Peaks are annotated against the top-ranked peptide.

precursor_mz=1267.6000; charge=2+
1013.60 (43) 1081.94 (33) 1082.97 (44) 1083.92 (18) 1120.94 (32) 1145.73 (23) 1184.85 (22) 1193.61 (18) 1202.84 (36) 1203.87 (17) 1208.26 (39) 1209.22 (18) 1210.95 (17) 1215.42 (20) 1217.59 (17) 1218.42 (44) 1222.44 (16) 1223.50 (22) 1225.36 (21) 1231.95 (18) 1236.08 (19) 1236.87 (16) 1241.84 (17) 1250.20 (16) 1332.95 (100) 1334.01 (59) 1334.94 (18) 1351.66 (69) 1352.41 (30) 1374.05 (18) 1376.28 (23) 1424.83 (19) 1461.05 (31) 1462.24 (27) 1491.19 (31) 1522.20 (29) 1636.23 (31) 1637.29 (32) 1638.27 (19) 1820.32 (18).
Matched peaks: 1120.94 y10+ | 1236.08 y11+ | 1332.95 y12+ | 1461.05 y14+ | 1820.32 y18+ | 1202.84 b12+ | 1184.85 b12-H2O+ | 1203.87 b12+ isotope | 1334.01 y12+ isotope | 1462.24 y14+ isotope
Candidate: GYMISYGQSSGAPDPFTM(ox)SILAPK
Confidence: 60%
Observed mass: 2533.185 Da

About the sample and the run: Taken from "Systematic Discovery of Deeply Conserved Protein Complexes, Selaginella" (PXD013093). Sample from Selaginella moellendorffii. Sample details: run type: fraction series; material: green tissue; extract: native protein extract, size exclusion chromatography; fraction: SEC fraction 26. The protease used was trypsin. Instrument of acquisition: Orbitrap Fusion Lumos. MS2 resolution: low (0.5 m/z tolerance).